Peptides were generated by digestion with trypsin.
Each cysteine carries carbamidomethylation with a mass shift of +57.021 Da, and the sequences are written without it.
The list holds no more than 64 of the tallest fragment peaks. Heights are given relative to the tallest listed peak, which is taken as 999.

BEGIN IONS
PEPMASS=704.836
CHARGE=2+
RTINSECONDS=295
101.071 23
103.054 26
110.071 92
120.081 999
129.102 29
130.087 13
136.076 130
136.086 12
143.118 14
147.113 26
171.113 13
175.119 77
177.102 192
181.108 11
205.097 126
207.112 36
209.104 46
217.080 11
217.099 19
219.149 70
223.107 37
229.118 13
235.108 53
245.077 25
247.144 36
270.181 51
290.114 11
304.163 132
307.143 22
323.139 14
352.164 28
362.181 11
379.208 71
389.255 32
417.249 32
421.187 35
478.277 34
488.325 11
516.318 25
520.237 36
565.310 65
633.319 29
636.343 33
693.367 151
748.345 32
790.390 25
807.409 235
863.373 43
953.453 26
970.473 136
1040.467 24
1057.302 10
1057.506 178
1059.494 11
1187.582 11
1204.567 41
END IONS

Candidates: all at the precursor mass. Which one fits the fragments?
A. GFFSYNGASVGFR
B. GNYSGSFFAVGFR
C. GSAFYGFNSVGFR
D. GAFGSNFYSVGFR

A.

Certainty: almost certain
Peak identities: 175.12 is y1; 379.21 is y3; 478.28 is y4; 565.31 is y5; 636.34 is y6; 693.37 is y7; 807.41 is y8; 970.47 is y9; 1057.51 is y10; 1204.57 is y11; 205.10 is b2; 352.16 is b3; 362.18 is y3-NH3; 790.39 is y8-NH3; 953.45 is y9-NH3; 421.19 is b4-H2O; 177.10 is a2; 207.11 is internal-FS-CO; 217.10 is internal-FS-H2O; 235.11 is internal-FS; 304.16 is internal-VGF; 120.08 is immonium F; 136.08 is immonium Y